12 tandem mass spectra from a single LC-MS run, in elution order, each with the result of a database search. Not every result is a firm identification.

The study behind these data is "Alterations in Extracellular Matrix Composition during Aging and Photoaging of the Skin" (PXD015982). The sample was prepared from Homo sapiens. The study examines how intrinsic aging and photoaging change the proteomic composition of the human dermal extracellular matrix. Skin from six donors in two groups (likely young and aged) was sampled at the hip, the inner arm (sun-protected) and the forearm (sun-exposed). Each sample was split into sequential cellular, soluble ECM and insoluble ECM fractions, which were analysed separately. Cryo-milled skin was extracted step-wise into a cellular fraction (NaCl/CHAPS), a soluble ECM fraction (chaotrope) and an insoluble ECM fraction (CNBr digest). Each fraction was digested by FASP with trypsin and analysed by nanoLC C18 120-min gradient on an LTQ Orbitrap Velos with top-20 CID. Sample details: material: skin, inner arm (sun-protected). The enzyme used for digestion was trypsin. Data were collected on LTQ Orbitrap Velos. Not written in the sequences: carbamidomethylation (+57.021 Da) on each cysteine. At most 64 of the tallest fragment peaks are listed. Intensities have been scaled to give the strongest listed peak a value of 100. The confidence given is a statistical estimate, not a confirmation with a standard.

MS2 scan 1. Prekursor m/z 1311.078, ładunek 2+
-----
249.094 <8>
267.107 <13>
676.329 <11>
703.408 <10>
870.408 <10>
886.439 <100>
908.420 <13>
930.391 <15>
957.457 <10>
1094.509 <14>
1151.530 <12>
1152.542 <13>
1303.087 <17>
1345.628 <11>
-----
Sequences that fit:
* HETTYGQTGEATGHGHSGHGQSTQR - 90%
Measured neutral mass: 2620.141 Da
Assignments:
ion	m/z
y10+	1094.509
b2+	267.107
y11+ isotope	1152.542
y11+	1151.530
y13+	1345.628
y6+	676.329
y8+	870.408
y9+	957.457
b2-H2O+	249.094

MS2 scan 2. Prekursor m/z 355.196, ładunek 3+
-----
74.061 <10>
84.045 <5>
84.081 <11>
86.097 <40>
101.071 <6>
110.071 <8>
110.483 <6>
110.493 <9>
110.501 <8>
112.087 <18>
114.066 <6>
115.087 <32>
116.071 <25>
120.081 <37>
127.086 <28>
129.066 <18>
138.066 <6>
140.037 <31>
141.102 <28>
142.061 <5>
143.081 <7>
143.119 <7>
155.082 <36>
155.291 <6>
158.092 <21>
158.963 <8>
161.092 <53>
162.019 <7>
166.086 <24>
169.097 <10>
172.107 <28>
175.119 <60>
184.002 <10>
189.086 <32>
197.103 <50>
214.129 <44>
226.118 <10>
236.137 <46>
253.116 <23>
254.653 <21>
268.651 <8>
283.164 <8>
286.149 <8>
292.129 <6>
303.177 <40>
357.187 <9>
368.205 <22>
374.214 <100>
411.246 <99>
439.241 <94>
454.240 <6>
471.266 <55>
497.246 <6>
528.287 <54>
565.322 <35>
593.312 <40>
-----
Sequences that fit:
* GRPGAPGPAGAR - 99%
Measured neutral mass: 1062.566 Da
Assignments:
ion	m/z
y4+	374.214
a5+	411.246
b5+	439.241
y1+	175.119
y5+	471.266
y6+	528.287
b2-NH3+	197.103
y5++	236.137
b2+	214.129
b7+	593.312
y3+	303.177
int(PG)	155.082
a7+	565.322
int(AP-CO)	141.102
int(PG-CO)	127.086
b4+	368.205
y1-NH3+	158.092
imm R-NH3	112.087
int(GA)	129.066
int(PGA)	226.118
int(AP)	169.097
y4-NH3+	357.187
b6++	268.651
y3-NH3+	286.149
y5-NH3+	454.240
int(GA-CO)	101.071

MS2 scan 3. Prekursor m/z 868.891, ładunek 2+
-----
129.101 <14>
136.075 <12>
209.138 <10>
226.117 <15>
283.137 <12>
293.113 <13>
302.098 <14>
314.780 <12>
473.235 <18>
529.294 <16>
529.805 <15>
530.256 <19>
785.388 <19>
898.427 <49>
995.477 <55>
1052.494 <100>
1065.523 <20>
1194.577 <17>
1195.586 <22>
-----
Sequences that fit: no peptide assigned
Measured neutral mass: 1735.767 Da

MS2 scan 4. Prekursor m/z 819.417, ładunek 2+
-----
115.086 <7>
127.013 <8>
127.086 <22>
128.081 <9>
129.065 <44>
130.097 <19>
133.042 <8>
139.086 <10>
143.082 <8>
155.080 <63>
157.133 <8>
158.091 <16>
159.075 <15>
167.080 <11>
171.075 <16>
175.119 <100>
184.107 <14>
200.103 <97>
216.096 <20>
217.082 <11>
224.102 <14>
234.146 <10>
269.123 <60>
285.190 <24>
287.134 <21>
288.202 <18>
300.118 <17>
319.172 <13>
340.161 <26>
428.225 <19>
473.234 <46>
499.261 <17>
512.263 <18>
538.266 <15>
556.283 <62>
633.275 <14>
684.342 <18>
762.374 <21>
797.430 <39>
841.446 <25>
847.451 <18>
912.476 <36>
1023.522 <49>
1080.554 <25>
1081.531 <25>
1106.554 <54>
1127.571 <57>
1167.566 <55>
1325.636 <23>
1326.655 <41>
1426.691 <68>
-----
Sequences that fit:
* AGAISASGPELQGAGHSK - 99%
Measured neutral mass: 1636.819 Da
Assignments:
ion	m/z
b3+	200.103
y6+	556.283
y12+	1167.566
y10+	1023.522
b2+	129.065
y8+	797.430
y11+	1080.554
y14+	1325.636
int(ASG)	216.096
y4+	428.225
y10++	512.263
y7+	684.342
y5+	499.261
y6-H2O+	538.266
y2+	234.146

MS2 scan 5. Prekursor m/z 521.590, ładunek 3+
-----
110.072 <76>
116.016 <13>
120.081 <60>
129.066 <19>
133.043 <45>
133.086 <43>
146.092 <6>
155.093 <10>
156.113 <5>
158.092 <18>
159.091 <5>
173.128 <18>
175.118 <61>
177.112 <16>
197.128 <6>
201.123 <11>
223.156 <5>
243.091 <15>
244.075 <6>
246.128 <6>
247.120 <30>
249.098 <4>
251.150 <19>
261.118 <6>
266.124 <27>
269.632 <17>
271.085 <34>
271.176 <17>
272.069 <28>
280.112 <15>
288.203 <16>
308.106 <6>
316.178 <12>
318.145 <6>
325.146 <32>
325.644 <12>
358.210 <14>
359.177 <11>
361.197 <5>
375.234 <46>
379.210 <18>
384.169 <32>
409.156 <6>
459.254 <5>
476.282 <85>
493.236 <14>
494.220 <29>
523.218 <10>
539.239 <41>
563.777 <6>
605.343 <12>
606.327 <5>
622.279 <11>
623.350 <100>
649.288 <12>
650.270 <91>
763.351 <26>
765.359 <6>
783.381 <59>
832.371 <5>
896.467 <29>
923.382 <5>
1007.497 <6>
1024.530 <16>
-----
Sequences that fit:
* QCIHQLCFTSLR - 99%
Measured neutral mass: 1561.748 Da
Assignments:
ion	m/z
y5+	623.350
b5-NH3+	650.270
y4+	476.282
imm H	110.072
y1+	175.118
imm F	120.081
y6+	783.381
y3+	375.234
imm C(cam)	133.043
b4+	539.239
b2-H2O+	271.085
b3-H2O+	384.169
b5-H2O++	325.146
y7+	896.467
b2-NH3+	272.069
int(HQ)	266.124
b6-NH3+	763.351
int(IH)	251.150
int(SL-CO)	173.128
int(IHQ)	379.210
y1-NH3+	158.092
y2-NH3+	271.176
y2+	288.203
y8+	1024.530
int(CF-CO)	280.112
y3-NH3+	358.210
b5-H2O+	649.288
y5-H2O+	605.343
int(SL)	201.123
int(CF)	308.106
b4-H2O++	261.118
int(CFT)	409.156
y8-NH3+	1007.497
y4-NH3+	459.254
int(IH-CO)	223.156
b7-NH3+	923.382
y5-NH3+	606.327

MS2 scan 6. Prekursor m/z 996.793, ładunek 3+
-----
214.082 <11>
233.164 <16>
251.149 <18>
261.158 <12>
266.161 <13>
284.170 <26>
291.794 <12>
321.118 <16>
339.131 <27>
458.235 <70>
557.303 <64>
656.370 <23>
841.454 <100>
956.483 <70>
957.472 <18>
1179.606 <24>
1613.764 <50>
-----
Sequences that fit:
* EASSGGGGSSSNFHINVEESVDGQVVSSHK - 60%
* another sequence or form - 40%
Measured neutral mass: 2987.357 Da
Assignments:
ion	m/z
y8+	841.454
y4+	458.235
y9+	956.483
y5+	557.303
y15+	1613.764
y2+	284.170
y6+	656.370
int(HI)	251.149
y2-H2O+	266.161

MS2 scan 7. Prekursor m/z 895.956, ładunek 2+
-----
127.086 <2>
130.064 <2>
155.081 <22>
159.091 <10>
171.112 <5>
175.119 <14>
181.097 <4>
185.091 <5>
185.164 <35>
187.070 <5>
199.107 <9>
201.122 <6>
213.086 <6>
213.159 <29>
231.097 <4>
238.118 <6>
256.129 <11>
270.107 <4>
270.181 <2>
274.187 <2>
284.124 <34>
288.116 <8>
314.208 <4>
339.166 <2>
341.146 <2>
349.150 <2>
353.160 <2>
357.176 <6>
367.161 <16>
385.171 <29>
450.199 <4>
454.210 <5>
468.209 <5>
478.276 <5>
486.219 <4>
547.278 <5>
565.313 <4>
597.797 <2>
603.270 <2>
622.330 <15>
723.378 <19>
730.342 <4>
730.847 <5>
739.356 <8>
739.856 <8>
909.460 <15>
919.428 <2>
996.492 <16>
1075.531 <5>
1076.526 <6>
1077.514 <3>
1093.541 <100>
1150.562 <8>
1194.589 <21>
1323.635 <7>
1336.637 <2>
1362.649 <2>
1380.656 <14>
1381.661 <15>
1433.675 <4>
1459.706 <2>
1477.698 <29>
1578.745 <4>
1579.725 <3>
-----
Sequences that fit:
* LVTPGETPSWTGSGFVR - 99%
Measured neutral mass: 1789.897 Da
Assignments:
ion	m/z
y10+	1093.541
a2+	185.164
int(PGE)	284.124
int(TPGE)	385.171
y14+	1477.698
b2+	213.159
int(PG)	155.081
y11+	1194.589
y7+	723.378
y9+	996.492
y8+	909.460
y6+	622.330
y13+ isotope	1381.661
y13+	1380.656
y1+	175.119
int(TPG)	256.129
imm W	159.091
int(TP)	199.107
y14++ isotope	739.856
int(GET)	288.116
y14++	739.356
y12+	1323.635
y10-NH3+	1076.526
int(VT)	201.122
int(ET-H2O)	213.086
int(TPG-H2O)	238.118
int(GE)	187.070
y10++	547.278
y14-NH3++	730.847
int(TP-CO)	171.112
y10-H2O+	1075.531
int(PS)	185.091
y4+	478.276
int(ET)	231.097
b3+	314.208
y5+	565.313
y15+	1578.745
int(GET-H2O)	270.107
int(TP-H2O)	181.097
int(PG-CO)	127.086
y14-H2O+	1459.706
int(GSGF)	349.150
y13-H2O+	1362.649
y2+	274.187
y11++	597.797

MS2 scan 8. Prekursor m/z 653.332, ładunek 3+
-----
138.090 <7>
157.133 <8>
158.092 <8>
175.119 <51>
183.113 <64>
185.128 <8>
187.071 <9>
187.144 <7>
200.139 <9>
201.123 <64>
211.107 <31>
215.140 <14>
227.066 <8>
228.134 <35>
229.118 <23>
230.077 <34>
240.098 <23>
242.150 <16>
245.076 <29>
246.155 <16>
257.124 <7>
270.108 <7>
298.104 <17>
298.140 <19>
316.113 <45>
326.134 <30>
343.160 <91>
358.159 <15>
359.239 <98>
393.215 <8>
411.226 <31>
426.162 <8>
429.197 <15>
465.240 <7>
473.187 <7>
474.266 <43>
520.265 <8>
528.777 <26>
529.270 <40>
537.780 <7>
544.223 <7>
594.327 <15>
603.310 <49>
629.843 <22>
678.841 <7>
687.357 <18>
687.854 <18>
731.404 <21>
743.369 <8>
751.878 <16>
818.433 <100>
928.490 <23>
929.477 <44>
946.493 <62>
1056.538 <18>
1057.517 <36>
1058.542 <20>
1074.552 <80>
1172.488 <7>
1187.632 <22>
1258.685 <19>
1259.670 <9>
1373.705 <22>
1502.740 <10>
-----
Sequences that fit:
* LNSVGNDLSRKM[+15.9949]AFFSR - 35%
* another sequence or form - 65%
Measured neutral mass: 1956.974 Da
Assignments:
ion	m/z
y1+	175.119
b2+	228.134
b2-NH3+	211.107
b10++	528.777
y11+	1373.705
y10++	629.843
y8+	1058.542
y10+	1258.685
b3-NH3+	298.140
y11++ isotope	687.854
b10+	1056.538
y11++	687.357
a2+	200.139
b10-NH3++	520.265
y1-NH3+	158.092
y11-NH3++	678.841

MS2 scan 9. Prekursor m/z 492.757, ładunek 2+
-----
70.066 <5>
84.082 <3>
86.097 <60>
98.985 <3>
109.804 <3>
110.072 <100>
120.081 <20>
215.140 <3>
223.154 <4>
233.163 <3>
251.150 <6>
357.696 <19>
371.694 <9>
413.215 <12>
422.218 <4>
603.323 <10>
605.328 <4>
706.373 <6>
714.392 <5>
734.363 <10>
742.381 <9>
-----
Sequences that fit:
* LHMEWIR - 70%
* another sequence or form - 30%
Measured neutral mass: 983.499 Da
Assignments:
ion	m/z
imm H	110.072
imm L/I	86.097
y5+	734.363
y4+	603.323
b2+	251.150
a2+	223.154

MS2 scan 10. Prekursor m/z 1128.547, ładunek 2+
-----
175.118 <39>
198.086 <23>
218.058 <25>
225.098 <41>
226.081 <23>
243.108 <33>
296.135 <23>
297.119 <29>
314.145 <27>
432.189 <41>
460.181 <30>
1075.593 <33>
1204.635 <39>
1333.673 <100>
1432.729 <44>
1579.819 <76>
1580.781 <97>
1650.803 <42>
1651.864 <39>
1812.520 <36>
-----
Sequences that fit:
* QNAYEAFVEENAFNVEILR - 90%
Measured neutral mass: 2255.079 Da
Assignments:
ion	m/z
y11+	1333.673
y13+	1579.819
y12+	1432.729
b2-H2O+	225.098
y10+	1204.635
y1+	175.118
b2+	243.108
y9+	1075.593
b4-NH3+	460.181
b3-NH3+	297.119
b3+	314.145
b2-NH3+	226.081
b3-H2O+	296.135

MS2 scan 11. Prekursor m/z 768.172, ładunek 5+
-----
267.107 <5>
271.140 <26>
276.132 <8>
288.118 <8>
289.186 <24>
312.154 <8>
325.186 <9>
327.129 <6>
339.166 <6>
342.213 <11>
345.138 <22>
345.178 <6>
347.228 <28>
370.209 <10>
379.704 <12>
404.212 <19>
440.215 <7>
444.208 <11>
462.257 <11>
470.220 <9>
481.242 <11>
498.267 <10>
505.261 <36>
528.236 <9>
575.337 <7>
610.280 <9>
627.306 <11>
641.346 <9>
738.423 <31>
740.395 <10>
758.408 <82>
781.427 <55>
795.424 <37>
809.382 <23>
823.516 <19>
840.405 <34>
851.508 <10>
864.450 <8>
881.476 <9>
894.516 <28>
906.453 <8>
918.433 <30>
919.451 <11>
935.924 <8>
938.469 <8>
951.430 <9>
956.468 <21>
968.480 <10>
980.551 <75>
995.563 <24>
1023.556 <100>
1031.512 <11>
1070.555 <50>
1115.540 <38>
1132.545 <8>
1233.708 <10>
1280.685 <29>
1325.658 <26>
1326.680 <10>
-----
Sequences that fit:
* VGNVQELSELSEQVLETLHDAM[+15.9949]HETLCPGVTDAAK - 90%
Measured neutral mass: 3835.824 Da
Assignments:
ion	m/z
y8+	758.408
y11-NH3+	1115.540
y5+	505.261
y9+	918.433
b3+	271.140
y3+	289.186
int(SEQ)	345.138
b9+	956.468
y4+	404.212
y8++	379.704
b5-NH3+	481.242
int(SEQV)	444.208
b6+	627.306
a4+	342.213
y10+	1031.512
b7+	740.395
b4+	370.209
b5+	498.267
b6-NH3+	610.280
int(PGVTD)	470.220
y11+	1132.545
b9-H2O+	938.469
int(TDA)	288.118
int(SEQ-H2O)	327.129

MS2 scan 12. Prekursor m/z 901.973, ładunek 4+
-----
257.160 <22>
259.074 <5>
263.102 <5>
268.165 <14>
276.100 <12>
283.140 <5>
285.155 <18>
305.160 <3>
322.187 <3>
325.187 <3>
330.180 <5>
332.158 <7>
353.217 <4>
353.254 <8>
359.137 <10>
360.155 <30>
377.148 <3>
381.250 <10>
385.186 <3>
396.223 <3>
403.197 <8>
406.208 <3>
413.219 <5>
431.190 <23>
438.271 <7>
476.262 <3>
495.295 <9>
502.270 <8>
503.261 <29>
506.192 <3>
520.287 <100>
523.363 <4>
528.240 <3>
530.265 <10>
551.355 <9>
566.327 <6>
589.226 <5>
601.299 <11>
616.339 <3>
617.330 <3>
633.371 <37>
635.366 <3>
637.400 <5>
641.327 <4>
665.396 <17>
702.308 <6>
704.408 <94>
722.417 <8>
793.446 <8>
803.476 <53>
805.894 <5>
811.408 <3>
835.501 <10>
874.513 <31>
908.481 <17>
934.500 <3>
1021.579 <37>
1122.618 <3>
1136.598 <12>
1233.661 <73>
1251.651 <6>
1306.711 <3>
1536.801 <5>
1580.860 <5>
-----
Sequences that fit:
* GGAVPIGIGIGNADITEM[+15.9949]QTISFIPDFAVAIPTFR - 90%
Measured neutral mass: 3603.863 Da
Assignments:
ion	m/z
y4+	520.287
y6+	704.408
y11+	1233.661
y7+	803.476
y5+	633.371
y9+	1021.579
y8+	874.513
int(PDF)	360.155
y4-NH3+	503.261
int(PDFA)	431.190
a4+	257.160
b4+	285.155
b8+	665.396
int(AVP)	268.165
y10+	1136.598
int(M[+15.9949]Q)	276.100
int(PDFAVA)	601.299
int(M[+15.9949]QT-H2O)	359.137
b10+	835.501
int(AVPI)	381.250
b6+	495.295
int(PIGIGI)	551.355
b9+	722.417
int(PIGIG)	438.271
int(DF)	263.102
a8+	637.400
y3-NH3+	406.208
y2-NH3+	305.160
int(M[+15.9949]QT)	377.148
int(TEM[+15.9949]Q)	506.192
int(GAVP)	325.187
y11++	617.330
y2+	322.187
y5-NH3+	616.339